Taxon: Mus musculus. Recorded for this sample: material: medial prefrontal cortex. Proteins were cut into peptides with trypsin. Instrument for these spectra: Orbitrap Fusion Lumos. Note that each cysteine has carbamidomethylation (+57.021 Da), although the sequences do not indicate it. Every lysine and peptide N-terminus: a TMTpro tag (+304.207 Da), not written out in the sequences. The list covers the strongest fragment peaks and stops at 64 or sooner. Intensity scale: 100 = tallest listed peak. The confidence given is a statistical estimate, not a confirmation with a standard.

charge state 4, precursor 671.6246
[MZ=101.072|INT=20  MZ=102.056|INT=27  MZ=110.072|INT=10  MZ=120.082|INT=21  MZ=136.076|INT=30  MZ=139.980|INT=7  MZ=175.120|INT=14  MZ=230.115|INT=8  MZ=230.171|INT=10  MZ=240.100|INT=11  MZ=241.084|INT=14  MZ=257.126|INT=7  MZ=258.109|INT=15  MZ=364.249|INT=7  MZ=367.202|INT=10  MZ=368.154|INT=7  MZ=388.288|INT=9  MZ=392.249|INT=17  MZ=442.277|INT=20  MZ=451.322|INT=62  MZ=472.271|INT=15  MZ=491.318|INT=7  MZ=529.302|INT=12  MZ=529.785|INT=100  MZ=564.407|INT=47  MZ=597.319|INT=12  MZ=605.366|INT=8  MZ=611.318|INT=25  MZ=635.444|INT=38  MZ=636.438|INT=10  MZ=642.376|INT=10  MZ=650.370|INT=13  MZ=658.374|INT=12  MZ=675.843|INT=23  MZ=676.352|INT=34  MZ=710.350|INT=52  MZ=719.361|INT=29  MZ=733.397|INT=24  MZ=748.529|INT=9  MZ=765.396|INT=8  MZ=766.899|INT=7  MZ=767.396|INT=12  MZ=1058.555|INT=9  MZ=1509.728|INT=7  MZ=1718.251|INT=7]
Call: HSFGPLDYESLQQELALK
Probability: 99%
Mods: only the fixed ones | Error: +6.7 ppm | Explained intensity: 77% | Backbone bonds with an ion: 12 of 17 | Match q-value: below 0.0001 | Protein: Isoform 2 of Glutaminase kidney isoform, mitochondrial (Gls, D3Z7P3-2) | Protein's organism: Mus musculus | Measured neutral mass: 2682.469 Da | Order not shown by the fragments: F3-G4, P5-L6, L11-E14
Interpreted peaks:
[MZ=101.072|INT=20 [imm(Q)]  MZ=102.056|INT=27 [imm(E)]  MZ=110.072|INT=10 [imm(H)]  MZ=120.082|INT=21 [imm(F)]  MZ=136.076|INT=30 [imm(Y)]  MZ=139.980|INT=7 [none]  MZ=175.120|INT=14 [none]  MZ=230.115|INT=8 [internal QE-CO]  MZ=230.171|INT=10 [none]  MZ=240.100|INT=11 [internal QE-H2O]  MZ=241.084|INT=14 [none]  MZ=257.126|INT=7 [internal QQ]  MZ=258.109|INT=15 [internal QE]  MZ=364.249|INT=7 [none]  MZ=367.202|INT=10 [b4++]  MZ=368.154|INT=7 [none]  MZ=388.288|INT=9 [none]  MZ=392.249|INT=17 [none]  MZ=442.277|INT=20 [b1]  MZ=451.322|INT=62 [y1]  MZ=472.271|INT=15 [b6++]  MZ=491.318|INT=7 [none]  MZ=529.302|INT=12 [b2]  MZ=529.785|INT=100 [b7++]  MZ=564.407|INT=47 [y2]  MZ=597.319|INT=12 [none]  MZ=605.366|INT=8 [none]  MZ=611.318|INT=25 [b8++]  MZ=635.444|INT=38 [y3]  MZ=636.438|INT=10 [none]  MZ=642.376|INT=10 [none]  MZ=650.370|INT=13 [none]  MZ=658.374|INT=12 [b3-H2O]  MZ=675.843|INT=23 [b9++]  MZ=676.352|INT=34 [none]  MZ=710.350|INT=52 [b10-H2O++]  MZ=719.361|INT=29 [b10++]  MZ=733.397|INT=24 [b4]  MZ=748.529|INT=9 [y4]  MZ=765.396|INT=8 [none]  MZ=766.899|INT=7 [b11-H2O++]  MZ=767.396|INT=12 [b11-H2O++ M+1]  MZ=1058.555|INT=9 [b7]  MZ=1509.728|INT=7 [none]  MZ=1718.251|INT=7 [none]]